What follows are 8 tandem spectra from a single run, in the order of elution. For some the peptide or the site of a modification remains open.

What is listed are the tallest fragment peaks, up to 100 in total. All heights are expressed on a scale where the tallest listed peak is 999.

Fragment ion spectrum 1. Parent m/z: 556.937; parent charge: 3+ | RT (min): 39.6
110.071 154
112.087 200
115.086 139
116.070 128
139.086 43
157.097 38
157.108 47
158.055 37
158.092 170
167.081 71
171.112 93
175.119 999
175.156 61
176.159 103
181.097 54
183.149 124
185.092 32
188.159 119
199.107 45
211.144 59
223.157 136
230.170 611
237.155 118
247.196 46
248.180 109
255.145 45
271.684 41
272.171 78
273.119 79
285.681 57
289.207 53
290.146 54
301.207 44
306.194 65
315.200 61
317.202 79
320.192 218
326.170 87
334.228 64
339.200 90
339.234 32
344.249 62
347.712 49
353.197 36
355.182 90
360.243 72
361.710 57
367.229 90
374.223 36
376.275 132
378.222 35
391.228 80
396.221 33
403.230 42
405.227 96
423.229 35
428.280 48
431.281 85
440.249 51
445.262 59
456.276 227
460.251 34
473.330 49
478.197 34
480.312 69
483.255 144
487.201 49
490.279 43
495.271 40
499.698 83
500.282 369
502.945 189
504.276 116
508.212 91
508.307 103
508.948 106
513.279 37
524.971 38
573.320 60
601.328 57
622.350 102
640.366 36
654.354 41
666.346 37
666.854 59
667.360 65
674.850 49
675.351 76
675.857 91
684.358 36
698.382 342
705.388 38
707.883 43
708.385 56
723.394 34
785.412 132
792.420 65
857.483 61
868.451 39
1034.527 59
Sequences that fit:
* [+229.1629]-SRPS[+79.9663]M[+15.9949]SPTPLDR (98%)
Ion assignments: 112.087 = Imm-R-NH3, 157.108 = y1-H2O, 158.092 = y1-NH3, 175.119 = y1, 230.170 = intact tag, 237.155 = b2 2+, 273.119 = y2-NH3, 285.681 = b3 2+, 289.207 = a1, 290.146 = y2, 317.202 = b1, 320.192 = b4-H3PO4 2+, 326.170 = int(PLD), 403.230 = y3, 456.276 = b2-NH3, 483.255 = y4-NH3, 500.282 = y4, 601.328 = y5, 698.382 = y6, 785.412 = y7, 868.451 = y8-CH4SO

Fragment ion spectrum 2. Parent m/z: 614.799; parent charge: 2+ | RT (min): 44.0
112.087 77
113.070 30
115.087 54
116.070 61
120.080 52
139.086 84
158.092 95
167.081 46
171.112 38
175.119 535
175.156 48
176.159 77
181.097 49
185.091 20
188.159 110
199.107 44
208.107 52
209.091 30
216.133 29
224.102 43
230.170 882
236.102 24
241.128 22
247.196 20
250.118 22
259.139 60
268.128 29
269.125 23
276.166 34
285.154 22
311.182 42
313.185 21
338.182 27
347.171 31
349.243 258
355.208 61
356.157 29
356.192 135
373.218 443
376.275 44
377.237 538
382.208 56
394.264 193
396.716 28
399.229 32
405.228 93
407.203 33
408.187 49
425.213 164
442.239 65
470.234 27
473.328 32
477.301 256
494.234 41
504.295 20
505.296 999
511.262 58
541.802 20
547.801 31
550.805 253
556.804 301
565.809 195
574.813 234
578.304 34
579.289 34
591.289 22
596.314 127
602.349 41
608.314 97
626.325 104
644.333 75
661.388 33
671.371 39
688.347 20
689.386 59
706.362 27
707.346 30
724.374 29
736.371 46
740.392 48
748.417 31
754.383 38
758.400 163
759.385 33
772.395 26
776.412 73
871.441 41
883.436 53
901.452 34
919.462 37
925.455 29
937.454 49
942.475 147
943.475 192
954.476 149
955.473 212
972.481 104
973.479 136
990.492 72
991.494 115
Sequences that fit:
* [+229.1629]-FQPSS[+79.9663]PTR (98%)
Ion assignments: 112.087 = Imm-R-NH3, 120.080 = Imm-F, 158.092 = y1-NH3, 167.081 = int(PS-H2O), 171.112 = int(PT-CO), 175.119 = y1, 181.097 = int(PT-H2O), 185.091 = int(PS), 199.107 = int(PT), 230.170 = intact tag, 259.139 = y2-NH3, 276.166 = y2, 349.243 = a1, 355.208 = y3-H2O, 356.192 = y3-NH3, 373.218 = y3, 377.237 = b1, 442.239 = y4-H3PO4, 477.301 = a2, 505.296 = b2, 565.809 = precursor-H3PO4 2+, 602.349 = b3, 626.325 = y6-H3PO4, 661.388 = a4, 671.371 = b4-H2O, 689.386 = b4, 754.383 = y7-H3PO4, 758.400 = b5-H3PO4

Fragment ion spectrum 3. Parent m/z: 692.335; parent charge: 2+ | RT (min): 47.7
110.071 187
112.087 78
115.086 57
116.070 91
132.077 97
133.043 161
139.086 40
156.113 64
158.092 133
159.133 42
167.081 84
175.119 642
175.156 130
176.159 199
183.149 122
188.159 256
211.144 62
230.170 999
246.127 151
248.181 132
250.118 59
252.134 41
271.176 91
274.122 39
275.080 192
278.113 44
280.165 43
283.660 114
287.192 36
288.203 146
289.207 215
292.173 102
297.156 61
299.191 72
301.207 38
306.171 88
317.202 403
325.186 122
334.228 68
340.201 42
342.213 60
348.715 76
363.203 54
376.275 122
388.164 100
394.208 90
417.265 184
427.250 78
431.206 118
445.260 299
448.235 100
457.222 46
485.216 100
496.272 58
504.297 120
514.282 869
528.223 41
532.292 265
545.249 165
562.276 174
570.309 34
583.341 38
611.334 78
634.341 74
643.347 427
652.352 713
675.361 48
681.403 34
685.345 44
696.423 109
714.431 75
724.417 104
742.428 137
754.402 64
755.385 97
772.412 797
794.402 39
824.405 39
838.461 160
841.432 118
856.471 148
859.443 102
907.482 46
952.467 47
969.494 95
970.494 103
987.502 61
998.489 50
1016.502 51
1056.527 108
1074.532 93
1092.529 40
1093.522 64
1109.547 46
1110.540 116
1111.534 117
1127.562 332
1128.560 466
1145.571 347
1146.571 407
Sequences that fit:
* [+229.1629]-SQS[+79.9663]PINC[+57.0215]IR (99%)
Ion assignments: 112.087 = Imm-R-NH3, 133.043 = Imm-C(cam), 158.092 = y1-NH3, 175.119 = y1, 230.170 = intact tag, 271.176 = y2-NH3, 288.203 = y2, 289.207 = a1, 317.202 = b1, 325.186 = int(PIN), 388.164 = int(INC[+57.0215]), 417.265 = a2, 427.250 = b2-H2O, 431.206 = y3-NH3, 445.260 = b2, 448.235 = y3, 485.216 = int(PINC[+57.0215]), 514.282 = b3-H3PO4, 545.249 = y4-NH3, 562.276 = y4, 611.334 = b4-H3PO4, 643.347 = precursor-H3PO4 2+, 675.361 = y5, 724.417 = b5-H3PO4, 755.385 = y6-NH3, 772.412 = y6, 838.461 = b6-H3PO4, 841.432 = y7-H3PO4, 969.494 = y8-H3PO4, 970.494 = y8-H3PO4 iso1, 998.489 = b7-H3PO4

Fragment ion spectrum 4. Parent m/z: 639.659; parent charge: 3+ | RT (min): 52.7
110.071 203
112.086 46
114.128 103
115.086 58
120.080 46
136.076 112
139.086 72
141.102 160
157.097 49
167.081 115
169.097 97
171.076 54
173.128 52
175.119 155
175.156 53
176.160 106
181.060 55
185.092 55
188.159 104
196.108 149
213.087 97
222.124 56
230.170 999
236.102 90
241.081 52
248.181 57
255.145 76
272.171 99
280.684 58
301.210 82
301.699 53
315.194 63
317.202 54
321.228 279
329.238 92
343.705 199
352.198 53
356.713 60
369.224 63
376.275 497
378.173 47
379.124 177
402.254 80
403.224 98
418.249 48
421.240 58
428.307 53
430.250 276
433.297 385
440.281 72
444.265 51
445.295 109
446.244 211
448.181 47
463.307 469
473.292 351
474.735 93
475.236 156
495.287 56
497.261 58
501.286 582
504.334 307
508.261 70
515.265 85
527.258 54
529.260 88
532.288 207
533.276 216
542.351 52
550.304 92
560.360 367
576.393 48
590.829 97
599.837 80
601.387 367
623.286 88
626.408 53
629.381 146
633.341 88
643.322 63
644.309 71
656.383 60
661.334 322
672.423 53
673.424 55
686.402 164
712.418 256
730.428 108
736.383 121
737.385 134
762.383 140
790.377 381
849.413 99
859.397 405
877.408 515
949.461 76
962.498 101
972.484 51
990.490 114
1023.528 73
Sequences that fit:
* [+229.1629]-SESQESLVTS[+79.9663]PSK[+229.1629] (98%)
Ion assignments: 230.170 = intact tag, 272.171 = y3-NH3 2+, 280.684 = y3 2+, 315.194 = y4-H3PO4 2+, 317.202 = b1, 376.275 = y1, 418.249 = a2, 445.295 = y2-H2O, 446.244 = b2, 463.307 = y2, 515.265 = b3-H2O, 533.276 = b3, 542.351 = y3-H2O, 560.360 = y3, 629.381 = y4-H3PO4, 633.341 = a4, 643.322 = b4-H2O, 644.309 = b4-NH3, 661.334 = b4, 730.428 = y5-H3PO4, 762.383 = a5, 790.377 = b5, 849.413 = a6, 859.397 = b6-H2O, 877.408 = b6, 962.498 = a7, 972.484 = b7-H2O, 990.490 = b7, 1023.528 = y7-NH3

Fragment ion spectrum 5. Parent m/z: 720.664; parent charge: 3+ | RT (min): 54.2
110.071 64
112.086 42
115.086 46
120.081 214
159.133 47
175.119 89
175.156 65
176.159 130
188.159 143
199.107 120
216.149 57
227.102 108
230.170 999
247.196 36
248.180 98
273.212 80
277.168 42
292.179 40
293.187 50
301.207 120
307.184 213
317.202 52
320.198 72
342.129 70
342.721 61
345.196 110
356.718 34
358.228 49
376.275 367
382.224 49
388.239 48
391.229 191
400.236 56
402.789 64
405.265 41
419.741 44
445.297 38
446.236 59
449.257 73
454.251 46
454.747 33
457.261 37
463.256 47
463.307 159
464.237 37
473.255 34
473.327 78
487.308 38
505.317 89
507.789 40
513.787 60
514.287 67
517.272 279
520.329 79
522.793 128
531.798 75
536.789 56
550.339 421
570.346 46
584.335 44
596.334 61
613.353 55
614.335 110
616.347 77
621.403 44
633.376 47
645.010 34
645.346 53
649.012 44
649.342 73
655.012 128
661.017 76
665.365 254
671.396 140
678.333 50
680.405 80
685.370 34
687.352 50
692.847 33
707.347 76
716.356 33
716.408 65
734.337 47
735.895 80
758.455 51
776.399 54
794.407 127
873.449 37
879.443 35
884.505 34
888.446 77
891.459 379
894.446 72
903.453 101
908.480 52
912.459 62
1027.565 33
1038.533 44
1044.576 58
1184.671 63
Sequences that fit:
* [+229.1629]-ASS[+79.9663]RVSGS[+79.9663]FPEDSSK[+229.1629] picked at isotope +1 (80%)
* [+229.1629]-ASS[+79.9663]RVS[+79.9663]GSFPEDSSK[+229.1629] picked at isotope +1 (15%)
Ion assignments for the first candidate: 112.086 = Imm-R-NH3, 120.081 = Imm-F, 230.170 = intact tag, 273.212 = a1, 301.207 = b1, 307.184 = b4-H3PO4 2+, 342.129 = int(PED), 356.718 = b5-H3PO4 2+, 376.275 = y1, 388.239 = b2, 400.236 = b6-H3PO4 2+, 445.297 = y2-H2O, 446.236 = y6 2+, 457.261 = b3-H3PO4, 463.307 = y2, 550.339 = y3, 665.365 = y4, 776.399 = y5-H2O, 794.407 = y5, 873.449 = y6-H2O, 891.459 = y6, 1038.533 = y7

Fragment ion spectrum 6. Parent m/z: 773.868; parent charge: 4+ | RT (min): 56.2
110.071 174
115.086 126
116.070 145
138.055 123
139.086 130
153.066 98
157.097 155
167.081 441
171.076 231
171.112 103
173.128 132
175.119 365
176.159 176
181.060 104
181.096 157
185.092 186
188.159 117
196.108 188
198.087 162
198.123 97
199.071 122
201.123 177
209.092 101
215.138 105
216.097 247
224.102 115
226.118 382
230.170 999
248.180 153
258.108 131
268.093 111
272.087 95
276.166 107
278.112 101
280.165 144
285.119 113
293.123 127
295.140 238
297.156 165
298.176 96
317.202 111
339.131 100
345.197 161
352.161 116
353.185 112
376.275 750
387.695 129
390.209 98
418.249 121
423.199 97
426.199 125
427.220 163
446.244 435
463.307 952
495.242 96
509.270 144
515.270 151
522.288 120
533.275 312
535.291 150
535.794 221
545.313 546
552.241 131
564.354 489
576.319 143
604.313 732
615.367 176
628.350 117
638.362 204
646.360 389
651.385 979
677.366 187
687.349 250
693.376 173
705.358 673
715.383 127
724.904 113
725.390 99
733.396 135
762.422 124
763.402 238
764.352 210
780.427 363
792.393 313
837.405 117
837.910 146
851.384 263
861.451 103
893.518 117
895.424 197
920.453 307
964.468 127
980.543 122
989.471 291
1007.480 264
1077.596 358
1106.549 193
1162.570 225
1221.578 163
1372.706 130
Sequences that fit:
* [+229.1629]-SEVTSQSGLSNSSDSLDSSTRPPS[+79.9663]VTR picked at isotope +2 (45%)
* [+229.1629]-SEVTSQSGLSNSSDSLDS[+79.9663]STRPPSVTR picked at isotope +2 (10%)
* [+229.1629]-SEVTSQSGLSNSSDSLDSS[+79.9663]TRPPSVTR picked at isotope +2 (10%)
* [+229.1629]-SEVTSQS[+79.9663]GLSNSSDSLDSSTRPPSVTR picked at isotope +2 (5%)
Ion assignments for the first candidate: 175.119 = y1, 230.170 = intact tag, 276.166 = y2, 317.202 = b1, 418.249 = a2, 446.244 = b2, 535.291 = y10-H3PO4 2+, 535.794 = y10-H3PO4 2+ iso1, 545.313 = b3, 628.350 = b4-H2O, 638.362 = y6-H3PO4, 646.360 = b4, 715.383 = b5-H2O, 733.396 = b5, 837.405 = y16-H3PO4 2+, 837.910 = y16-H3PO4 2+ iso1, 861.451 = b6

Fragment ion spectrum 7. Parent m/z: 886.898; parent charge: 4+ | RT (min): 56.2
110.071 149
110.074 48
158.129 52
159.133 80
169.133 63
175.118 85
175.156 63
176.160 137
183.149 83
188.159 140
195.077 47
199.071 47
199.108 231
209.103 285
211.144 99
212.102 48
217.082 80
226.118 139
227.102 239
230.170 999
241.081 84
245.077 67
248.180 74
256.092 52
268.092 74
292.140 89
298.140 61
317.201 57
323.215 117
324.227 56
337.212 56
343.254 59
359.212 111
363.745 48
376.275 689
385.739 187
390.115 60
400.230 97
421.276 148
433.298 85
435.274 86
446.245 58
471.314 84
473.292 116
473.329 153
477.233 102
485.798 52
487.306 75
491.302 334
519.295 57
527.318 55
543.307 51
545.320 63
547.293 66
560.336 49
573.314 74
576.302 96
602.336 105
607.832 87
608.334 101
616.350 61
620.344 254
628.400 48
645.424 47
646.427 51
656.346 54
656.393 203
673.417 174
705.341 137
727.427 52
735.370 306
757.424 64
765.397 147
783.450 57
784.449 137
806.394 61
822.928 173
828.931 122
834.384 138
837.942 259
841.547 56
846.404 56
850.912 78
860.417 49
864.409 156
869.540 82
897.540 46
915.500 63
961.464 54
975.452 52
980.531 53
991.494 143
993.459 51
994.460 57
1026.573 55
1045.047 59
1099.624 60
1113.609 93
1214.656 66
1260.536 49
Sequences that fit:
* [+229.1629]-RSSLPVTEDEK[+229.1629]EEES[+79.9663]S[+79.9663]EEEDEDK[+229.1629] picked at isotope +1 (99%)
Ion assignments: 230.170 = intact tag, 337.212 = b4 2+, 376.275 = y1, 385.739 = b5 2+, 435.274 = b6 2+, 473.292 = y2-H2O, 485.798 = b7 2+, 491.302 = y2, 543.307 = b3-NH3, 560.336 = b3, 602.336 = y3-H2O, 607.832 = b9 2+, 608.334 = b9 2+ iso1, 616.350 = int(EK[+229.1629]E), 620.344 = y3, 645.424 = a4, 646.427 = a4 iso1, 656.393 = b4-NH3, 673.417 = b4, 735.370 = y4, 841.547 = a6, 846.404 = y5-H2O, 864.409 = y5, 869.540 = b6, 915.500 = b12 2+, 975.452 = y6-H2O, 993.459 = y6, 994.460 = y6 iso1, 1099.624 = b8, 1214.656 = b9

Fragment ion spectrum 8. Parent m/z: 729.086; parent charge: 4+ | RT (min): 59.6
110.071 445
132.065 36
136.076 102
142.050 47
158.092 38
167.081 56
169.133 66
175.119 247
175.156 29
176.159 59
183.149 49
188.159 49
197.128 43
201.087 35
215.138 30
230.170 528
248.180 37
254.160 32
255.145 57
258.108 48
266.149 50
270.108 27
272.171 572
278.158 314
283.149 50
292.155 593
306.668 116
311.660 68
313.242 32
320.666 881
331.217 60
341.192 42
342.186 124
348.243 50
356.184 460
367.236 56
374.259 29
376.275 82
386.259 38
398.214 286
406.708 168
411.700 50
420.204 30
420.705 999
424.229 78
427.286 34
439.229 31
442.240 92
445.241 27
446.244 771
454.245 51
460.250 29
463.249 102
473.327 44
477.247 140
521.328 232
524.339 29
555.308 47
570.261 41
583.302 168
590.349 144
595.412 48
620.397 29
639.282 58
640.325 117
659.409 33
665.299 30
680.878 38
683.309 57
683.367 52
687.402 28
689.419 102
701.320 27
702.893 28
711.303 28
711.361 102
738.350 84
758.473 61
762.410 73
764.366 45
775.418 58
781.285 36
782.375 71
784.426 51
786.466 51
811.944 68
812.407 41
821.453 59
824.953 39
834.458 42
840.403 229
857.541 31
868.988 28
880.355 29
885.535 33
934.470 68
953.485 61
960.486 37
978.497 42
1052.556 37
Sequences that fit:
* [+229.1629]-TDHGAEIVYK[+229.1629]S[+79.9663]PVVS[+79.9663]GDTS[+79.9663]PR (85%)
Ion assignments: 110.071 = Imm-H, 136.076 = Imm-Y, 158.092 = y1-NH3, 169.133 = int(PV-CO), 175.119 = y1, 197.128 = int(PV), 201.087 = int(AE), 230.170 = intact tag, 254.160 = y2-H2O, 255.145 = y2-NH3, 258.108 = int(GAE), 272.171 = y2, 283.149 = b3-H2O 2+, 292.155 = b3 2+, 311.660 = b4-H2O 2+, 320.666 = b4 2+, 331.217 = b1, 341.192 = y3-H3PO4, 356.184 = b5 2+, 411.700 = b6-H2O 2+, 420.705 = b6 2+, 442.240 = y4-H3PO4, 446.244 = b2, 477.247 = b7 2+, 521.328 = int(YK[+229.1629]), 555.308 = a3, 583.302 = b3, 620.397 = int(VYK[+229.1629]), 640.325 = b4, 683.367 = a5, 711.361 = b5, 781.285 = y7-H3PO4, 812.407 = a6, 821.453 = b11-H3PO4 2+, 840.403 = b6, 880.355 = y8-H3PO4, 953.485 = b7, 1052.556 = b8

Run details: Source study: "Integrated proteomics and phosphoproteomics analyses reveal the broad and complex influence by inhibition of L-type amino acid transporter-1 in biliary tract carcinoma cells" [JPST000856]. Organism: Homo sapiens. The proteins had been digested by trypsin. The mass spectrometer was Q Exactive.